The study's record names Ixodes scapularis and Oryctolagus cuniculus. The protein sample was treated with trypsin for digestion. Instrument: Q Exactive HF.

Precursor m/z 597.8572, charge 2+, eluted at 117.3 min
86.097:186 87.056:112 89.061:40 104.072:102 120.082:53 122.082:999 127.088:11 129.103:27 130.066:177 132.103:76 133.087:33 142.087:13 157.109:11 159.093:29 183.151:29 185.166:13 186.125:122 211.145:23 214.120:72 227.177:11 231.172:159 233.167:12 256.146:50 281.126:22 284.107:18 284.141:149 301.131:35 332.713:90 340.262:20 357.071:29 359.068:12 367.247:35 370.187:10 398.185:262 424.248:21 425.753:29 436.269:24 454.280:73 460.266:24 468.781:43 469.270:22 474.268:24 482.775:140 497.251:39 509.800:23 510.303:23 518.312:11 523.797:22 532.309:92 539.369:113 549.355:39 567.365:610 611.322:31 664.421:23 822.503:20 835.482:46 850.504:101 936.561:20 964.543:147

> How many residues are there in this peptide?
10 amino acid residues.

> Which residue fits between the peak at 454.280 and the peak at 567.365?
Subtraction gives 113.085, which matches the residue mass of leucine or isoleucine (L/I) (113.084).

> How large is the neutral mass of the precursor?
Subtract 1.00728 from the m/z and multiply the result by 2: 1193.700 Da.

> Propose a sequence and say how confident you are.
* RPLSLPWNVL [99%]

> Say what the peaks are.
567.365,b5
398.185,int. PWN
86.097,immonium L/I
231.172,y2
964.543,b8
482.775,b8²⁺
539.369,a5
87.056,immonium N
850.504,b7
532.309,b9²⁺
332.713,b6²⁺
132.103,y1
454.280,b4
549.355,b5-H2O
497.251,int. PWNV
367.247,b3
611.322,y5-NH3
159.093,immonium W
425.753,b7²⁺
436.269,b4-H2O
664.421,b6
523.797,b9-NH3²⁺
822.503,a7

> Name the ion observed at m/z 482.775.
It is b8²⁺ at m/z 482.775: the first 8 residues (RPLSLPWN), charge 2+.

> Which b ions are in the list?
b3, b4, b5, b6, b7, b8 and b9.